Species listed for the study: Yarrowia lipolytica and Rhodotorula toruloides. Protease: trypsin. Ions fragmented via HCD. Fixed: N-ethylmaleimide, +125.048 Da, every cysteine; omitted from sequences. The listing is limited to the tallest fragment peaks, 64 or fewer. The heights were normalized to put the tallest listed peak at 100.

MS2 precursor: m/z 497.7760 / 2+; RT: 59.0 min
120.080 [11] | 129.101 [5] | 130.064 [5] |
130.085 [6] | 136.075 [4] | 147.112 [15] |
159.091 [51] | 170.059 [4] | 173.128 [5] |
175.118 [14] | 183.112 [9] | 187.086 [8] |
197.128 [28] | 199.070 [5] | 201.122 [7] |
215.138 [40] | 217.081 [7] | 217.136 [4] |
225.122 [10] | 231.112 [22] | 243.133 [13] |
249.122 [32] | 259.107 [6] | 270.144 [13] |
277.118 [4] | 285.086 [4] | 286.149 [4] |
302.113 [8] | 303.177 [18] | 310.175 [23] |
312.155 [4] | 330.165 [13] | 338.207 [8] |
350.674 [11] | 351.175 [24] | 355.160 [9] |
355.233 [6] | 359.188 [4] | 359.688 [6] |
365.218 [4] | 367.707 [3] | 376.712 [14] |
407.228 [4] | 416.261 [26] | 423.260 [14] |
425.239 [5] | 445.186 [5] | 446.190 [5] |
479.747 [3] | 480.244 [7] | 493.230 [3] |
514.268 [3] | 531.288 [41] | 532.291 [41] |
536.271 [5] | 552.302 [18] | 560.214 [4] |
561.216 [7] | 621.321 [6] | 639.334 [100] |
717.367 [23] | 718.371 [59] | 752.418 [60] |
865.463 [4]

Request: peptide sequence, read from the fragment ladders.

Since the precursor at m/z 497.7760 has charge 2+, its neutral mass is 993.537 Da.

y ladder, starting at 19.018 for water plus a proton, read from the C-terminus:
y1 147.112: +128.094 = K
y2 310.175: +163.063 = Y
y3 423.260: +113.085 = L/I
y4 552.302: +129.042 = E
y5 639.334: +87.032 = S
y6 752.418: +113.084 = L/I
Intact peptide (MH+) less the final y ion: 242.13 = a gap (could be E + L/I, or K + N, in either order)

So far the sequence reads <242.13>LSELYK, with masses in place of the unread parts. I and L are not distinguished.

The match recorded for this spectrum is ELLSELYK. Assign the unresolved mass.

EL weighs 242.127, for the gap of 242.13.
The whole peptide comes to 993.538 Da, against 993.537 measured.

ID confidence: confident
Fragment matches: 147.112 y1+; 310.175 y2+; 423.260 y3+; 552.302 y4+; 639.334 y5+; 752.418 y6+; 376.712 y6++; 243.133 b2+; 129.101 y1-H2O+; 130.085 y1-NH3+; 621.321 y5-H2O+; 367.707 y6-H2O++; 225.122 b2-H2O+; 338.207 b3-H2O+; 425.239 b4-H2O+; 215.138 a2+; 312.155 int(LSE-H2O); 330.165 int(LSE); 493.230 int(SELY); 136.075 imm(Y)